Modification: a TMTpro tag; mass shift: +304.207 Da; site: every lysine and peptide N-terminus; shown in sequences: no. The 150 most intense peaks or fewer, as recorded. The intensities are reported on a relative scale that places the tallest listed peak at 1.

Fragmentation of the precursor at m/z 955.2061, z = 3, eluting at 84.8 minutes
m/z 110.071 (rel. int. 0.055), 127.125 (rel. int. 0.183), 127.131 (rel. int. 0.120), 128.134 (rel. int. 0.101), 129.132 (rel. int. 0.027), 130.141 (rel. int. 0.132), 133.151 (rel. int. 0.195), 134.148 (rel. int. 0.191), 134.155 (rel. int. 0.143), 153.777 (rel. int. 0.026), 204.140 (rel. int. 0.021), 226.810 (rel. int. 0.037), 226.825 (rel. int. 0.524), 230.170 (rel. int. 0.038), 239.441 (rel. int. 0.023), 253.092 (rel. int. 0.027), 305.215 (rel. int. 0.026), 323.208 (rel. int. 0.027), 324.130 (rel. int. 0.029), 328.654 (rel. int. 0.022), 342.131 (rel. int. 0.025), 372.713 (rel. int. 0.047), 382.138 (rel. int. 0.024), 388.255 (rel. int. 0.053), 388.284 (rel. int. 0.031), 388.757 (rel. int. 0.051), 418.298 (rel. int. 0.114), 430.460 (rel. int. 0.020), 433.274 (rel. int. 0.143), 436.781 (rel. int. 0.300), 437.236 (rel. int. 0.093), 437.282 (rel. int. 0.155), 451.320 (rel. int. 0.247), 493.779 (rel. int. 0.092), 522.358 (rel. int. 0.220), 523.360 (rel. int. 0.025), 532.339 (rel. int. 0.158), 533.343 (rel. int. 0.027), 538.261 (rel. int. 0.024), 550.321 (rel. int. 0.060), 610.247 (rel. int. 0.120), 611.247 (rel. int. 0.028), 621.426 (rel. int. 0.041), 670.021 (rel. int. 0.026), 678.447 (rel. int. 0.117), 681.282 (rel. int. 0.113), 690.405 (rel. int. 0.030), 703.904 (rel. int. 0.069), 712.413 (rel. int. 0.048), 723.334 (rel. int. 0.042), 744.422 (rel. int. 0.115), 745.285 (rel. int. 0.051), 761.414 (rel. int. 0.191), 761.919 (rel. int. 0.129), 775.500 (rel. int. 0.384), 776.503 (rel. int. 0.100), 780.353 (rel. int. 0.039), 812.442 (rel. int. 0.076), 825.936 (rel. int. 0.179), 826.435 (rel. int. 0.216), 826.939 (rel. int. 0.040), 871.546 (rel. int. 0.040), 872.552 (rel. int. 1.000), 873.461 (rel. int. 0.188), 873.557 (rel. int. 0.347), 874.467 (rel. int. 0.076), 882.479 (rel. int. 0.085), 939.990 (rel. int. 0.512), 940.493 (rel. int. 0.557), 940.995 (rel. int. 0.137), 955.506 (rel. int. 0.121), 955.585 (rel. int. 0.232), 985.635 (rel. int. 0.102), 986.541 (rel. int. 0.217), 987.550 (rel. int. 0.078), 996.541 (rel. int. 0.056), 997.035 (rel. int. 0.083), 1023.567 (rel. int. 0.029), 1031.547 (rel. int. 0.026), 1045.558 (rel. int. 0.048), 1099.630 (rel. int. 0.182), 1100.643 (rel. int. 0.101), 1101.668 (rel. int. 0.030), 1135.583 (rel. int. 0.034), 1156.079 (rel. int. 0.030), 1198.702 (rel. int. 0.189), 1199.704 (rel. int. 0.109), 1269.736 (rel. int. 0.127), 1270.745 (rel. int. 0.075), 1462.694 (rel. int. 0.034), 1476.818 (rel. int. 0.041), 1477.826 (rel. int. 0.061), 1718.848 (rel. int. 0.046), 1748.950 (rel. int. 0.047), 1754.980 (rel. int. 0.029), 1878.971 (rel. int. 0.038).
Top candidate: INPDEILVAHDELDLPPGVAK (near certain, 99%)
Mods: only the fixed ones
Molecular formula: C117[13C]14H213N27[15N]4O39
Theoretical neutral mass: 2862.5988 Da
Cleavages seen: 19 of 20
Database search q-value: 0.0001
Order not shown by the fragments: P3-D4
Annotation:
872.552 → y6+
940.493 → b14++ iso1
939.990 → b14++
775.500 → y5+
873.557 → y6+ iso1
436.781 → y6++
451.320 → y1+
522.358 → y2+
986.541 → b6+
826.435 → b12++ iso1
133.151 → reporter
134.148 → reporter
761.414 → b11++
1198.702 → b8+
873.461 → b5+
127.125 → reporter
1099.630 → b7+
825.936 → b12++
532.339 → b2+
437.282 → y6++ iso1
134.155 → reporter
940.995 → b14++ iso2
130.141 → reporter
761.919 → b11++ iso1
1269.736 → b9+
127.131 → reporter
678.447 → y4+
744.422 → b4+
418.298 → b1+
1199.704 → b8+ iso1
985.635 → y7+
128.134 → reporter
1100.643 → b7+ iso1
776.503 → y5+ iso1
882.479 → b13++
997.035 → b15++ iso1
987.550 → b6+ iso1
874.467 → b5+ iso1
1270.745 → b9+ iso1
703.904 → b10++
996.541 → b15++
110.071 → immonium H
388.255 → y5++
388.757 → y5++ iso1
621.426 → y3+
826.939 → b12++ iso2
1878.971 → b14+
324.130 → internal AHD
129.132 → reporter
533.343 → b2+ iso1
253.092 → internal HD
305.215 → whole tag
523.360 → y2+ iso1
342.131 → internal PDE
382.138 → internal HDE

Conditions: The protease used was trypsin. The instrument used was Orbitrap Fusion Lumos.